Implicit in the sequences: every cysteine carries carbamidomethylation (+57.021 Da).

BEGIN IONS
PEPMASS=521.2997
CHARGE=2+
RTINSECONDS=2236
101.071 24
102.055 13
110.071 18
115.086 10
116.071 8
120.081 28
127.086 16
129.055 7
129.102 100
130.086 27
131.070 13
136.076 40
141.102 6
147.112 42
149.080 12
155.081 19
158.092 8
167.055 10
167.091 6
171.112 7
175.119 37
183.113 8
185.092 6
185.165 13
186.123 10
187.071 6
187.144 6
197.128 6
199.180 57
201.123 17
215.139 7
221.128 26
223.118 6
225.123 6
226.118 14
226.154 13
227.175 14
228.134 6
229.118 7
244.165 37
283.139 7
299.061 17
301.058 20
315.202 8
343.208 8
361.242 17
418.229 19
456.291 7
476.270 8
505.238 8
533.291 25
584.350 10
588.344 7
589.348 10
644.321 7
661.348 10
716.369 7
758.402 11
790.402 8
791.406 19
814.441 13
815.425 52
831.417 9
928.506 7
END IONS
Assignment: ILGPQGN(deam)TIK
Confidence: secure, 99%
Modifications: deamidation on N7 | Bonds covered: 8 of 9 | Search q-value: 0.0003 | Precursor neutral mass: 1040.585 Da
Labelled peaks:
ion	m/z
imm(Q)	101.07
y1-H2O	129.10
y1-NH3	130.09
y1	147.11
a2	199.18
b2	227.18
GPQ internal	283.14
y3	361.24
y4	476.27
y5	533.29
y6-NH3	644.32
y6	661.35
y7	758.40
y8	815.43
y9	928.51

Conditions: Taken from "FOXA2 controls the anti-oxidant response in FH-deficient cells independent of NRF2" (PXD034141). The sample was sourced from Mus musculus. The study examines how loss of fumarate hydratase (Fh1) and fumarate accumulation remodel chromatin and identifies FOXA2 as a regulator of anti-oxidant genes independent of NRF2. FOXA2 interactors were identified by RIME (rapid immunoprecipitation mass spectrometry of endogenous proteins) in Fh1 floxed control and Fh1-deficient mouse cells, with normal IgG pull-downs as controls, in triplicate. The sample: strain: Fh1-/- clone 1 cell line; material: cells; genotype: Fh1 knockout; time: 48 hours culture; extract: RIME immunoprecipitation, on-bead tryptic digest. The digesting enzyme was trypsin. The peptide ions were fragmented by HCD; the mass spectrometer was Q Exactive HF.